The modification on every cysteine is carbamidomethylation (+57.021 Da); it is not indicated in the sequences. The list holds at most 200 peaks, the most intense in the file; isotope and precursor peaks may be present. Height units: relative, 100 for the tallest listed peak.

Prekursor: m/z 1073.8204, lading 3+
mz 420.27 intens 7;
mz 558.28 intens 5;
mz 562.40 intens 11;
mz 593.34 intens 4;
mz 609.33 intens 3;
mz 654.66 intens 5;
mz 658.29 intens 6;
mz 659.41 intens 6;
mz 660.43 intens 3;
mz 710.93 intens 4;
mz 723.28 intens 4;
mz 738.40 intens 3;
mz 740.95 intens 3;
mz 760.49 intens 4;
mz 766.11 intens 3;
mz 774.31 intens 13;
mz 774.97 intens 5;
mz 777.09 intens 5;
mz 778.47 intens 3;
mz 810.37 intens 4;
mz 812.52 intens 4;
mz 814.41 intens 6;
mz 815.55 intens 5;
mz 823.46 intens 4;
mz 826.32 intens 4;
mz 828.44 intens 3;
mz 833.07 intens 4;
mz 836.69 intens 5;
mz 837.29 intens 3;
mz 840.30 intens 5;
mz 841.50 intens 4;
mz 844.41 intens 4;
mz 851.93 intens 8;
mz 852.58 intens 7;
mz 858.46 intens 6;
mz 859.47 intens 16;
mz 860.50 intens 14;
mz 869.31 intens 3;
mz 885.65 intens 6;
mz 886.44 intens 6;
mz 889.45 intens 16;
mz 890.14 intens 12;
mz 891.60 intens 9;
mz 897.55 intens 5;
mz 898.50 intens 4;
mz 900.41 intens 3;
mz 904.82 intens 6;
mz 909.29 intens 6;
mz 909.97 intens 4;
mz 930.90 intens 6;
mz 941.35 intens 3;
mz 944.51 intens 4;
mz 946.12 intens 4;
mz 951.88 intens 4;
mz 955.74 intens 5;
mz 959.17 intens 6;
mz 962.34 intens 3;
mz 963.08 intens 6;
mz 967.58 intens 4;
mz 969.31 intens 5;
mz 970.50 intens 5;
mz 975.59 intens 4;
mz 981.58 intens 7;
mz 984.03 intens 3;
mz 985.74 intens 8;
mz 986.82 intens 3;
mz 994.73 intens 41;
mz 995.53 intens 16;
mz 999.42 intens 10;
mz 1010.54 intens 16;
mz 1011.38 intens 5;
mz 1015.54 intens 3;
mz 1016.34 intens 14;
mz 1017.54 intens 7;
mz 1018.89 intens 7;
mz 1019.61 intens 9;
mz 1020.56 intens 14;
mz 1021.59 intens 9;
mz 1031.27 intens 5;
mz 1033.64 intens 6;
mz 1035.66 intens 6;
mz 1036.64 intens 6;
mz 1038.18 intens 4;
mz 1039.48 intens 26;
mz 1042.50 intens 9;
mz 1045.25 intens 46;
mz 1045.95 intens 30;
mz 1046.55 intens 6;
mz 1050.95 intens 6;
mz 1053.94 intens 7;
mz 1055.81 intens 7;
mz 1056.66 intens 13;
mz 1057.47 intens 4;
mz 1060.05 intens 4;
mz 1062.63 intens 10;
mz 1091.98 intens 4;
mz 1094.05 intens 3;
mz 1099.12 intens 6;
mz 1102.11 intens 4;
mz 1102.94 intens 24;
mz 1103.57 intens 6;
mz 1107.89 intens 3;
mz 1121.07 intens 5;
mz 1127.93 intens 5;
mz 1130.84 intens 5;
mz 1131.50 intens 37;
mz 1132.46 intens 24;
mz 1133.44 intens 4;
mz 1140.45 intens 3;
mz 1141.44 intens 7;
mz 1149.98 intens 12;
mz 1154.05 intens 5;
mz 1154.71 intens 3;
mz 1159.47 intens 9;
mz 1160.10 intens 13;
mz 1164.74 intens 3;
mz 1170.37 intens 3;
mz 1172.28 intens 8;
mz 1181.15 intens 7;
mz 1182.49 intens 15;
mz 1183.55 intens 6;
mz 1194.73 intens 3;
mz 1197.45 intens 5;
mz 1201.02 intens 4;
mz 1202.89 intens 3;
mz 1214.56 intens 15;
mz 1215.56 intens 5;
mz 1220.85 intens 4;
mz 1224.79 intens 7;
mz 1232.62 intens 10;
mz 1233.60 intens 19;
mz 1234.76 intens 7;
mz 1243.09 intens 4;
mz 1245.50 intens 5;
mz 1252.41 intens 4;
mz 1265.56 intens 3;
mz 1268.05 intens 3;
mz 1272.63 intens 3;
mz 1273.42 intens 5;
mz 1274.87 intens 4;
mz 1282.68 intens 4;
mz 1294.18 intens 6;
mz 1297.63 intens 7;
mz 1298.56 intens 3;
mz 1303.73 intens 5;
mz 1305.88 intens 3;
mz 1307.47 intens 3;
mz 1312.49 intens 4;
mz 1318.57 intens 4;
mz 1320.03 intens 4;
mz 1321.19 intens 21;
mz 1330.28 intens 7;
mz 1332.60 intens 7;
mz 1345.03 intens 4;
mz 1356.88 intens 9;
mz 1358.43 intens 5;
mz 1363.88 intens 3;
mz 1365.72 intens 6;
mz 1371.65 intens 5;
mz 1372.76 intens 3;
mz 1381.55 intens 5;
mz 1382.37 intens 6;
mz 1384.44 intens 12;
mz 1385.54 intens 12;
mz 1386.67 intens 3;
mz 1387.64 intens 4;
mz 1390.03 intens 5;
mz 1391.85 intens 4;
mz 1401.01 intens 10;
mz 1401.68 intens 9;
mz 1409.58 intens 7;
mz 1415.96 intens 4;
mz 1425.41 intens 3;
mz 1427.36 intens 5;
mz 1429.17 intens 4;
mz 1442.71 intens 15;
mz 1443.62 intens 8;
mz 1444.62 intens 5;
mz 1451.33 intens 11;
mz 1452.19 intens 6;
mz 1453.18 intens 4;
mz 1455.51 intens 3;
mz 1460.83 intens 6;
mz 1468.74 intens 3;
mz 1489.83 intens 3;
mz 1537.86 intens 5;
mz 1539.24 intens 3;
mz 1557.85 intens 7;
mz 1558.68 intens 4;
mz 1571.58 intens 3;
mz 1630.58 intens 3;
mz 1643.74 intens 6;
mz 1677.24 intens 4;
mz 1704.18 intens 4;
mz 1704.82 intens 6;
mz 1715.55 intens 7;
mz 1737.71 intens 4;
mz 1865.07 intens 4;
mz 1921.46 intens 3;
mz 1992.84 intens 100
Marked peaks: [(1045.25, "y19²⁺"), (994.73, "y18²⁺"), (1131.50, "b10"), (1132.46, "b10 M+1"), (1102.94, "y20²⁺"), (1010.54, "b18-H2O²⁺"), (859.47, "y9"), (889.45, "y16²⁺"), (1214.56, "b11-H2O or y22-H2O²⁺"), (1442.71, "b13"), (1182.49, "y11"), (1016.34, "b9"), (774.31, "b7 or y14²⁺"), (1149.98, "y21-H2O²⁺"), (562.40, "y6"), (1451.33, "y27-H2O²⁺"), (1232.62, "b11"), (1401.01, "b25²⁺"), (999.42, "b9-NH3"), (1019.61, "b18²⁺ or y10"), (1159.47, "y21²⁺"), (1443.62, "b13 M+1"), (420.27, "y4"), (1297.63, "y12"), (1183.55, "y11 M+1"), (1298.56, "y12 M+1")]
Candidate sequences:
1. NWASSLDELDTPIETYSDYCPTVAAGTDK (90%)
Modified residues: only the fixed ones
Elemental formula: C139H207N33O53S
Theoretical neutral mass: 3218.4238 Da
Share of listed intensity explained: 27%
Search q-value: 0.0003
Observed mass: 3218.439 Da
Residues the ladder does not order: N1-E8, P12-I13, E14-S17, Y19-C20, P21-V23, G26-K29

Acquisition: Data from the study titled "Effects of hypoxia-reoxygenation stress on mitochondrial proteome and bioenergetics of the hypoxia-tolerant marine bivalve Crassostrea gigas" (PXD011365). The specimen is from Magallana gigas. Sample details: material: gill mitochondria; extract: phosphoprotein-enriched mitochondrial proteins. Digest: trypsin. Fragment masses are of low resolution, good to about 0.5 m/z.